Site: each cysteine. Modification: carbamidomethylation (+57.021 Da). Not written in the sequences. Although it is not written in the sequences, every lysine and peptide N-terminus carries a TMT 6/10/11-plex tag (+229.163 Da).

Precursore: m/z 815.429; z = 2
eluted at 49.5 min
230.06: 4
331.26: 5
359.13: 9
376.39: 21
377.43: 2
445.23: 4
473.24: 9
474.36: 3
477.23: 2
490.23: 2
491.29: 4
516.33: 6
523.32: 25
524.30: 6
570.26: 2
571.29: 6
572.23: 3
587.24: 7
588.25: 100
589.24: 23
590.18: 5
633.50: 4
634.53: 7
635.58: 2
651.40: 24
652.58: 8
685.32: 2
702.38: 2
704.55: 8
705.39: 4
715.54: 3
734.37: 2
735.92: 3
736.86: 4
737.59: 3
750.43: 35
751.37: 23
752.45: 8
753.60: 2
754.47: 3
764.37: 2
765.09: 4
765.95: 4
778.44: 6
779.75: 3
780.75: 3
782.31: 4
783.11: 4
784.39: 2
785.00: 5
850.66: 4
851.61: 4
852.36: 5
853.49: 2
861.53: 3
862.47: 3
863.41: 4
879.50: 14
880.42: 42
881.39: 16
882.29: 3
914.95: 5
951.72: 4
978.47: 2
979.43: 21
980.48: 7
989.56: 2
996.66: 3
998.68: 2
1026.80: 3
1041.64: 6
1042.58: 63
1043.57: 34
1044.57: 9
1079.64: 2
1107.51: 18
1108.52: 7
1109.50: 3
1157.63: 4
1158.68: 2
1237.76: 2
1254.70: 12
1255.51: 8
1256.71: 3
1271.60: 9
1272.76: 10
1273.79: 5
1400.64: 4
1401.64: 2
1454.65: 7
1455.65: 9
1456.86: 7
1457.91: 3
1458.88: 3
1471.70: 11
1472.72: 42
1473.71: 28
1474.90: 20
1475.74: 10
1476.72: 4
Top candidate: ENDYEVQFK
Posterior probability: 0.99
Competing matches: nothing close
Mods: only the fixed ones | Calculated monoisotopic mass: 1628.8452 Da | Explained intensity: 62% | Cleavages seen: 8 of 8
Explained peaks: a1 (331.26), b1 (359.13), y1 (376.39), y1 13C (377.43), a2 (445.23), b2 (473.24), b2 13C (474.36), y2 (523.32), y2 13C (524.30), b3-H2O (570.26), b3-NH3 (571.29), b3 (588.25), b3 13C (589.24), y3 (651.40), y3 13C (652.58), b4-NH3 (734.37), y4 (750.43), b4 (751.37), b4 13C (752.45), a5 (852.36), y5-H2O (861.53), b5-NH3 (863.41), y5 (879.50), b5 (880.42), b5 13C (881.39), b6 (979.43), b6 13C (980.48), y6 (1042.58), y6 13C (1043.57), b7 (1107.51), b7 13C (1108.52), y7 (1157.63), y7 13C (1158.68), b8 or y8-NH3 (1254.70), y8 (1271.60)

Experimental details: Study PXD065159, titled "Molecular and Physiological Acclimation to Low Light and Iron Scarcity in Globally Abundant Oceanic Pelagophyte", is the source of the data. The analysed material came from Pelagomonas calceolata. Sample conditions: strain: CCMP1756; material: cells; medium: Aquil synthetic seawater; mixed conditions: iron replete, deplete and resupply at high and low light, day and night, plus pooled reference; fraction: 3. The peptides result from digestion with trypsin. Mass spectrometer: LTQ Orbitrap Velos. Fragmentation method: CID. Fragments were measured at unit resolution, so match them within 0.5 m/z.